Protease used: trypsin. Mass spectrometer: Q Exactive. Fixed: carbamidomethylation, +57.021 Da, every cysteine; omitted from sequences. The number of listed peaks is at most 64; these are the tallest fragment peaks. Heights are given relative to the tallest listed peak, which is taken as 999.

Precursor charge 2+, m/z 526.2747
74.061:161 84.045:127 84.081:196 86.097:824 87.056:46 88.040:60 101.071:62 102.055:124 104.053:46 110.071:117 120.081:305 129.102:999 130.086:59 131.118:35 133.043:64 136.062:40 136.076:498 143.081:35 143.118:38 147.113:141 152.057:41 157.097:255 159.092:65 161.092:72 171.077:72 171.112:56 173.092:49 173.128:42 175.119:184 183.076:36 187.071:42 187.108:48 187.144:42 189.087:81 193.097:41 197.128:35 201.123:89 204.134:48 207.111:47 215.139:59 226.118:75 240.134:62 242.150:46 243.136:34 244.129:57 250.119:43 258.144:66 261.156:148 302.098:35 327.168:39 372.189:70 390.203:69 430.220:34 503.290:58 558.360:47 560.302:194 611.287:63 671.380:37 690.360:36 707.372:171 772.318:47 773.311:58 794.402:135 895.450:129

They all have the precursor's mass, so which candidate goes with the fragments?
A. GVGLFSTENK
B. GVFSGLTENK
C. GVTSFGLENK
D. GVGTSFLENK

Option: C; peptide: GVTSFGLENK. How many b and y ions match? 5 for A, 5 for B, 8 for C and 6 for D.

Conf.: near certain
Peak labels: 74.061 immonium T, 84.045 immonium E-H2O, 84.081 immonium K-NH3, 86.097 immonium L/I, 87.056 immonium N, 102.055 immonium E, 120.081 immonium F, 129.102 a2, 130.086 y1-NH3, 143.118 int. GL-CO, 147.113 y1, 157.097 b2, 161.092 int. TS-CO, 171.077 int. TS-H2O, 171.112 int. GL, 173.128 int. VT-CO, 189.087 int. TS, 201.123 int. VT, 215.139 int. LE-CO, 240.134 b3-H2O, 243.136 int. LE, 244.129 y2-NH3, 258.144 b3, 261.156 y2, 327.168 b4-H2O, 372.189 y3-H2O, 560.302 y5, 707.372 y6, 794.402 y7, 895.450 y8